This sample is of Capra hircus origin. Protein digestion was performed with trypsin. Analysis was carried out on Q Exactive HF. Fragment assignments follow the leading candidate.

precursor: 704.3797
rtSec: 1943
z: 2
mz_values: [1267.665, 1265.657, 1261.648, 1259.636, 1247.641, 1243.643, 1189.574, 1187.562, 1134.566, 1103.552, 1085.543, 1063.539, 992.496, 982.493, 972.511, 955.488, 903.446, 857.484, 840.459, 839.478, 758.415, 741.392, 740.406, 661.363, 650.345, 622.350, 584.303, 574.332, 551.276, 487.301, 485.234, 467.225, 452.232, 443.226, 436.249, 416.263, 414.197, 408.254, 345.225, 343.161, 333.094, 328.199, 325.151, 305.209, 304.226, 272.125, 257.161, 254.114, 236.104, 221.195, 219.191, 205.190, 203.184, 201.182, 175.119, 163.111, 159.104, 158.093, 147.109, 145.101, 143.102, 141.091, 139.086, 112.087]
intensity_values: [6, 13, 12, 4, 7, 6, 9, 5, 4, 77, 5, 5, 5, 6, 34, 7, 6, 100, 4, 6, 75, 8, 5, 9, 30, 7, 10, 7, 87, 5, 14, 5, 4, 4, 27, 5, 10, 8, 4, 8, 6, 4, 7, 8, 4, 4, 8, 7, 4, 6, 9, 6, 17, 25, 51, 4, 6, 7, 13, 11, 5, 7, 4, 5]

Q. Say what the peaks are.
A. 112.087 = immonium R-NH3; 158.093 = y1-NH3; 175.119 = y1; 254.114 = PSS-H2O internal; 257.161 = y2-NH3; 272.125 = PSS internal; 328.199 = y3-NH3; 343.161 = PSSA internal; 345.225 = y3; 408.254 = a1; 414.197 = PSSAA internal; 416.263 = y4; 436.249 = b1; 485.234 = PSSAAA internal; 487.301 = y5; 551.276 = b2; 574.332 = y6; 622.350 = a3; 650.345 = b3; 661.363 = y7; 740.406 = y8-H2O; 741.392 = y8-NH3; 758.415 = y8; 839.478 = y9-H2O; 840.459 = y9-NH3; 857.484 = y9; 903.446 = b6-H2O; 955.488 = y10-NH3; 972.511 = y10; 992.496 = b7; 1063.539 = b8; 1134.566 = b9

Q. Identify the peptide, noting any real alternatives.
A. [iTRAQ8plex]-MDVPSSAAAVR
Probability correct: 99%

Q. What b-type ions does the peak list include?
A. b1, b2, b3, b7, b8 and b9.

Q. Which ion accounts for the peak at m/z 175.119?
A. What appears at m/z 175.119 is y1, namely the last residue (R), charge 1+.